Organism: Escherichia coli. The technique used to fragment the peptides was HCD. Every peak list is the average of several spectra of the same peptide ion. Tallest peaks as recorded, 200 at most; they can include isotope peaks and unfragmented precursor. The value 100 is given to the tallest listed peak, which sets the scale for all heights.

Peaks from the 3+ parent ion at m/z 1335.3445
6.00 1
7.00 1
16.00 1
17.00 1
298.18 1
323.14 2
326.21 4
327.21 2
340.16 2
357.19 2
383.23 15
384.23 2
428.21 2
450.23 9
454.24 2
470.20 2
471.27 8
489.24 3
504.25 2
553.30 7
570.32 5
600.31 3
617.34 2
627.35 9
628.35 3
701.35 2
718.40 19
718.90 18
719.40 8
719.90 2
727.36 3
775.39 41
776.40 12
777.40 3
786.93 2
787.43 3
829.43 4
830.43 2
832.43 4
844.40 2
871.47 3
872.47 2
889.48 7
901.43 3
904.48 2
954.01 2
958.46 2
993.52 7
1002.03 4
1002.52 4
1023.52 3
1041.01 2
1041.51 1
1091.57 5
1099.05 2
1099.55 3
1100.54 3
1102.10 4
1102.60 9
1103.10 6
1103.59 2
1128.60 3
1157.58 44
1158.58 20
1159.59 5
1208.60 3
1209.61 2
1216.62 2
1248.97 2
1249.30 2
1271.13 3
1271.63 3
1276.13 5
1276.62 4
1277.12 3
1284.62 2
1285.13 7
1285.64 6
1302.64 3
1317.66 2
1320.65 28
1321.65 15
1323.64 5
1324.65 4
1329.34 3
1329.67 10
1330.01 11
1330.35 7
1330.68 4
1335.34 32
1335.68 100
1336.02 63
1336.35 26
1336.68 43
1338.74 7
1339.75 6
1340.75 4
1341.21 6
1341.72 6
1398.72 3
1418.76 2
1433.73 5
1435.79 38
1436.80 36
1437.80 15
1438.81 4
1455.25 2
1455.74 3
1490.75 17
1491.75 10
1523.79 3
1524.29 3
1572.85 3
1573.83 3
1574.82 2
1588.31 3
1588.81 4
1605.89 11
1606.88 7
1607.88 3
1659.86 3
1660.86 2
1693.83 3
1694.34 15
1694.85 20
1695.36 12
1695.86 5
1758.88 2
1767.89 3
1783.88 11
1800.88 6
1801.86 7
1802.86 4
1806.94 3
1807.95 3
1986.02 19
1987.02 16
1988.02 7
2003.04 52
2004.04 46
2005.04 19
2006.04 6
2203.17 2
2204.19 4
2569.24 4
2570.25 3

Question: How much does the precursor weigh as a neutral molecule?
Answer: 4003.012 Da, which is the difference m/z − 1.00728 multiplied by 3.

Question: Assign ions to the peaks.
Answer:
m/z 298.18: PTV internal
m/z 357.19: b3-H2O
m/z 454.24: y4-NH3
m/z 471.27: y4
m/z 489.24: b4
m/z 600.31: y5
m/z 617.34: b5
m/z 701.35: y6
m/z 718.40: y14 2+
m/z 718.90: y14 2+ M+1
m/z 719.40: y14 2+ M+2
m/z 719.90: y14 2+ M+3
m/z 786.93: y15 2+
m/z 787.43: y15 2+ M+1
m/z 829.43: b7
m/z 830.43: b7 M+1
m/z 871.47: y8
m/z 872.47: y8 M+1
m/z 901.43: b15 2+
m/z 958.46: b8
m/z 1041.01: b18-H2O 2+
m/z 1041.51: b18-H2O 2+ M+1
m/z 1099.55: b19 2+
m/z 1102.10: y21 2+
m/z 1102.60: y21 2+ M+1
m/z 1103.10: y21 2+ M+2
m/z 1103.59: y21 2+ M+3
m/z 1128.60: y11
m/z 1208.60: b10
m/z 1209.61: b10 M+1
m/z 1216.62: b21 2+
m/z 1276.13: b22-H2O 2+
m/z 1276.62: b22-H2O 2+ M+1
m/z 1277.12: b22-H2O 2+ M+2
m/z 1285.13: b22 2+
m/z 1285.64: b22 2+ M+1
m/z 1323.64: b11
m/z 1324.65: b11 M+1
m/z 1329.34: precursor-H2O 3+
m/z 1329.67: precursor-NH3 3+
m/z 1330.01: precursor-NH3 3+ M+1
m/z 1330.35: precursor-NH3 3+ M+2
m/z 1330.68: precursor-NH3 3+ M+3
m/z 1335.34: precursor 3+
m/z 1335.68: precursor 3+ M+1
m/z 1336.02: precursor 3+ M+2
m/z 1336.35: precursor 3+ M+3
m/z 1338.74: y13
m/z 1339.75: y13 M+1
m/z 1340.75: y13 M+2
m/z 1341.21: y25 2+
m/z 1341.72: y25 2+ M+1
m/z 1398.72: y26 2+
m/z 1418.76: y14-NH3
m/z 1435.79: y14
m/z 1436.80: y14 M+1
m/z 1437.80: y14 M+2
m/z 1438.81: y14 M+3
m/z 1455.25: y27 2+
m/z 1455.74: y27 2+ M+1
m/z 1523.79: y28 2+
m/z 1524.29: y28 2+ M+1
m/z 1572.85: y15
m/z 1573.83: y15 M+1
m/z 1574.82: y15 M+2
m/z 1588.31: y29 2+
m/z 1588.81: y29 2+ M+1
m/z 1659.86: y16
m/z 1660.86: y16 M+1
m/z 1693.83: b31-H2O 2+
m/z 1694.34: y31 2+
m/z 1694.85: y31 2+ M+1
m/z 1695.36: y31 2+ M+2
m/z 1695.86: y31 2+ M+3
m/z 1758.88: b32-NH3 2+
m/z 1801.86: b15
m/z 1802.86: b15 M+1
m/z 1806.94: y17
m/z 1807.95: y17 M+1
m/z 2203.17: y21
m/z 2204.19: y21 M+1
m/z 2569.24: b22
m/z 2570.25: b22 M+1

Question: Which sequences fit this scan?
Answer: {"LFNNKPDEHLDYSDIPTVVFSHPPIGTVGLTEPQAR": "99%"}

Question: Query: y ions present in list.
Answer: y4, y5, y6, y8, y11, y13, y14, y15, y16, y17, y21, y25, y26, y27, y28, y29 and y31.

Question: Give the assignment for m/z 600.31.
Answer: m/z 600.31 corresponds to y5, i.e. the last 5 residues (EPQAR), charge 1+.

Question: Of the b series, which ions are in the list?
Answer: b4, b5, b7, b8, b10, b11, b15, b19, b21 and b22.